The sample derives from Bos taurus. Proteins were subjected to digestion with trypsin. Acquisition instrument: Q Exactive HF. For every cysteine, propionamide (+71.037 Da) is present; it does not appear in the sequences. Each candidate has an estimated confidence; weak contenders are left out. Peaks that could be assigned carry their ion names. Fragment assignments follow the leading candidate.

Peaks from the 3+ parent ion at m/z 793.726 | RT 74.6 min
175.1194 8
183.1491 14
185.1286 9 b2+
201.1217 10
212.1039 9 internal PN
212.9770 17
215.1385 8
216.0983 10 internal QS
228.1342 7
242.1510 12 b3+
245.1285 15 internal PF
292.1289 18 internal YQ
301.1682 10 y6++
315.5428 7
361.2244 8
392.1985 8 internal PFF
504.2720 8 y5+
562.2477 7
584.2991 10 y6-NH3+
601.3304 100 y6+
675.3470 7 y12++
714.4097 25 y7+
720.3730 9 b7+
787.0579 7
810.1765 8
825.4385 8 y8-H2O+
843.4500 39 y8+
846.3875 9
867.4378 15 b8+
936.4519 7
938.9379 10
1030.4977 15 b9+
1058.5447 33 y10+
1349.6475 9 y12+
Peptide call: LAGFSPFFYYQSQELPNGSVK (high)
Modifications: none | Elemental formula: C113H159N25O32 | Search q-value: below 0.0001 | Protein: Na(+)/H(+) exchange regulatory cofactor NHE-RF3 (PDZK1, Q3T0X8) | Organism: Bos taurus